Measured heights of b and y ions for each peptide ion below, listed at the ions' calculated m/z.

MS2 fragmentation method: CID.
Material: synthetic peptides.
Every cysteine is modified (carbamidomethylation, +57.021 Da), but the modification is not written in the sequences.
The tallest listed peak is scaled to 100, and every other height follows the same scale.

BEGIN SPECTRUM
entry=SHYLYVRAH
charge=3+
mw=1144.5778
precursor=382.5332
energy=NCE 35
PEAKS
156.077 (59) = y1 | 225.098 (65) = b2 | 227.114 (9) = y2 | 241.645 (5) = y4++ |
251.126 (2) = b4++ | 323.177 (16) = y5++ | 332.658 (3) = b5++ | 383.215 (2) = y3 |
388.162 (7) = b3 | 460.243 (19) = b7++ | 461.251 (100) = y7++ | 482.283 (38) = y4 |
495.761 (21) = b8++ | 501.246 (11) = b4 | 529.780 (4) = y8++ | 645.347 (45) = y5 |
664.309 (6) = b5 | 758.431 (3) = y6
END SPECTRUM

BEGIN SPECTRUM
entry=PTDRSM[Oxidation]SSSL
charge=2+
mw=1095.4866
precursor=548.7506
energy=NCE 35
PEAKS
199.108 (11) = b2 | 219.134 (38) = y2 | 306.166 (8) = y3 | 314.135 (11) = b3 |
352.655 (16) = b6++ | 393.198 (11) = y4 | 396.171 (27) = b7++ | 439.687 (35) = b8++ |
470.236 (24) = b4 | 483.203 (100) = b9++ | 500.224 (5) = y9++ | 540.233 (100) = y5 |
557.268 (11) = b5 | 627.265 (5) = y6 | 704.303 (54) = b6 | 783.367 (19) = y7 |
791.335 (41) = b7 | 878.367 (70) = b8 | 898.393 (38) = y8 | 965.399 (22) = b9 |
999.441 (22) = y9
END SPECTRUM

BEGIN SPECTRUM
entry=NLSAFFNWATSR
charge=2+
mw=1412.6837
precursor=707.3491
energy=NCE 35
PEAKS
228.134 (22) = b2 | 262.151 (9) = y2 | 315.166 (4) = b3 | 363.199 (28) = y3 |
386.203 (8) = b4 | 434.236 (28) = y4 | 514.751 (4) = y8++ | 533.272 (24) = b5 |
550.270 (2) = y9++ | 593.786 (17) = y10++ | 620.315 (25) = y5 | 650.328 (11) = y11++ |
680.340 (26) = b6 | 734.358 (49) = y6 | 794.383 (5) = b7 | 881.426 (99) = y7 |
980.462 (14) = b8 | 1028.495 (88) = y8 | 1051.500 (19) = b9 | 1099.532 (52) = y9 |
1152.547 (12) = b10 | 1186.564 (100) = y10 | 1239.579 (4) = b11
END SPECTRUM

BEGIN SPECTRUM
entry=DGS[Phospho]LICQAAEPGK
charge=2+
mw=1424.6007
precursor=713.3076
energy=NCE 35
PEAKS
204.134 (1) = y2 | 301.187 (100) = y3 | 340.054 (4) = b3 | 430.230 (34) = y4 |
453.138 (3) = b4 | 501.267 (14) = y5 | 543.784 (2) = y10++ | 566.222 (16) = b5 |
572.304 (17) = y6 | 627.283 (2) = y11++ | 655.794 (17) = y12++ | 700.362 (9) = y7 |
726.253 (2) = b6 | 854.311 (2) = b7 | 860.393 (51) = y8 | 925.349 (2) = b8 |
973.477 (13) = y9 | 996.386 (9) = b9 | 1086.561 (2) = y10 | 1125.428 (56) = b10 |
1279.502 (3) = b12
END SPECTRUM

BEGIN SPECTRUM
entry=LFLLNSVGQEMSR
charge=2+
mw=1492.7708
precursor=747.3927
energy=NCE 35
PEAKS
261.160 (15) = b2 | 262.151 (7) = y2 | 374.244 (26) = b3 | 393.191 (8) = y3 |
487.328 (10) = b4 | 504.232 (3) = y9++ | 522.234 (21) = y4 | 560.774 (2) = y10++ |
601.371 (10) = b5 | 617.316 (25) = y11++ | 650.293 (14) = y5 | 688.403 (8) = b6 |
690.851 (7) = y12++ | 707.314 (100) = y6 | 787.471 (14) = b7 | 806.383 (32) = y7 |
844.493 (2) = b8 | 893.415 (40) = y8 | 972.551 (7) = b9 | 1007.457 (68) = y9 |
1101.594 (5) = b10 | 1120.542 (26) = y10 | 1232.634 (7) = b11 | 1233.626 (16) = y11 |
1319.666 (3) = b12
END SPECTRUM

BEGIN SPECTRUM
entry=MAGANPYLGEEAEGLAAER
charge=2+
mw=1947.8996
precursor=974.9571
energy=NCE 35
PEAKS
304.162 (1) = y2 | 375.199 (11) = y3 | 445.186 (14) = b5 | 446.236 (13) = y4 |
473.235 (2) = y9++ | 559.320 (3) = y5 | 566.267 (3) = y11++ | 616.341 (20) = y6 |
622.810 (1) = y12++ | 704.341 (3) = y13++ | 705.302 (5) = b7 | 745.384 (14) = y7 |
752.868 (19) = y14++ | 809.889 (9) = y15++ | 816.421 (22) = y8 | 818.387 (22) = b8 |
873.918 (7) = y17++ | 875.408 (11) = b9 | 909.437 (15) = y18++ | 945.464 (30) = y9 |
1004.451 (13) = b10 | 1074.506 (16) = y10 | 1131.528 (100) = y11 | 1133.493 (7) = b11 |
1204.530 (2) = b12 | 1244.612 (30) = y12 | 1333.573 (9) = b13 | 1390.594 (7) = b14 |
1407.675 (3) = y13 | 1503.678 (10) = b15 | 1504.728 (81) = y14 | 1574.716 (2) = b16 |
1618.771 (13) = y15 | 1645.753 (2) = b17 | 1689.808 (1) = y16 | 1774.795 (4) = b18
END SPECTRUM

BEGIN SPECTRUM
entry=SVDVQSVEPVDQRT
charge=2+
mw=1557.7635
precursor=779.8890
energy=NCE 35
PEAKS
276.167 (2) = y2 | 302.135 (5) = b3 | 401.203 (6) = b4 | 404.225 (11) = y3 |
519.252 (14) = y4 | 529.262 (8) = b5 | 579.791 (7) = y10++ | 616.294 (4) = b6 |
629.325 (4) = y11++ | 686.839 (5) = y12++ | 715.362 (100) = b7 | 720.360 (9) = b13++ |
844.416 (95) = y7 | 943.484 (13) = y8 | 1030.516 (32) = y9 | 1040.526 (9) = b10 |
1155.553 (6) = b11 | 1158.575 (14) = y10 | 1283.611 (3) = b12 | 1372.670 (2) = y12
END SPECTRUM

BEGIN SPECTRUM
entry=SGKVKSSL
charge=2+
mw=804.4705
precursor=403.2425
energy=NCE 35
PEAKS
132.102 (13) = y1 | 145.061 (6) = b2 | 219.134 (19) = y2 | 250.663 (1) = b5++ |
267.168 (1) = y5++ | 273.156 (20) = b3 | 294.179 (5) = b6++ | 306.166 (16) = y3 |
331.216 (76) = y6++ | 337.695 (43) = b7++ | 359.727 (56) = y7++ | 372.224 (56) = b4 |
434.261 (41) = y4 | 500.319 (25) = b5 | 533.329 (100) = y5 | 587.351 (18) = b6 |
661.424 (12) = y6 | 674.383 (17) = b7 | 718.446 (3) = y7
END SPECTRUM

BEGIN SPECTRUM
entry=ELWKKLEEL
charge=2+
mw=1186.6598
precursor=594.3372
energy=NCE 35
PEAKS
243.134 (34) = b2 | 261.145 (8) = y2 | 279.158 (8) = b4++ | 316.187 (6) = y5++ |
390.187 (6) = y3 | 429.213 (9) = b3 | 464.269 (13) = b7++ | 473.274 (53) = y7++ |
503.271 (4) = y4 | 528.790 (100) = b8++ | 529.816 (43) = y8++ | 557.308 (4) = b4 |
631.366 (25) = y5 | 685.403 (4) = b5 | 759.461 (30) = y6 | 798.487 (9) = b6 |
927.530 (23) = b7 | 945.540 (23) = y7 | 1056.572 (8) = b8
END SPECTRUM